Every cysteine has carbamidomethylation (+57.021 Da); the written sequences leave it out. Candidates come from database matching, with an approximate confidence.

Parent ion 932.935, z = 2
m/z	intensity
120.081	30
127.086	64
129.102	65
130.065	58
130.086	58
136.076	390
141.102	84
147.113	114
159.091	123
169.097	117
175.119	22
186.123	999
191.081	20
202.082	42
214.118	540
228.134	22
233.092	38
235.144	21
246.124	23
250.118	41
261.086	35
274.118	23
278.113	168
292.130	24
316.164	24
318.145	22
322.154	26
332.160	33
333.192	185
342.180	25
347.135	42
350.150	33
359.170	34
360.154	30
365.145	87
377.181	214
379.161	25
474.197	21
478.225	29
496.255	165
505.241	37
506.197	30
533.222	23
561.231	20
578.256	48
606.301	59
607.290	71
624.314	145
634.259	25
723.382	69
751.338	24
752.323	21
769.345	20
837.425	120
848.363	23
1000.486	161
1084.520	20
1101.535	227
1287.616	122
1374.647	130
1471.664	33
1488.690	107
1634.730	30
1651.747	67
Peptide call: NVYNSWTYNVQYWK - confident
Theoretical neutral mass: 1863.8580 Da
Matched intensity: 88%
Bond coverage: 12 of 13
From protein: Interleukin-10 receptor subunit beta (IL10RB, Q08334)
Order not shown by the fragments: N1-V2
Peak annotations: 186.123 a2, 214.118 b2, 136.076 immonium Y, 1101.535 y8, 377.181 b3, 333.192 y2, 278.113 int YN, 496.255 y3, 1000.486 y7, 624.314 y4, 1374.647 y10, 159.091 immonium W, 1287.616 y9, 837.425 y6, 147.113 y1, 1488.690 y11, 365.145 int YNS, 607.290 y4-NH3, 723.382 y5, 1651.747 y12, 129.102 y1-H2O, 606.301 y4-H2O, 130.086 y1-NH3, 578.256 b5, 202.082 int NS, 347.135 int YNS-H2O, 250.118 int YN-CO, 505.241 int YNVQ, 359.170 b3-H2O, 1471.664 y11-NH3, 350.150 int YW, 360.154 b3-NH3, 1634.730 y12-NH3, 478.225 int TYNV, 322.154 int YW-CO, 342.180 int NVQ, 379.161 int TYN, 292.130 int QY, 316.164 y2-NH3, 274.118 int SW, 848.363 b7-NH3, 246.124 int SW-CO, 228.134 int VQ, 474.197 b4-NH3, 561.231 b5-NH3

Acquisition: The sample is from Homo sapiens. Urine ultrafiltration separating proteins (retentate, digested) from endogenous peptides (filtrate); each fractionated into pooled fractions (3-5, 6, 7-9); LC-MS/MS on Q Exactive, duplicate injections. Recorded for this sample: material: urine; clinical group: healthy; extract: protein fraction (ultrafiltration retentate, digested); fraction: fraction 6; method: LC-MS/MS, Q Exactive. Fragmentation technique: HCD.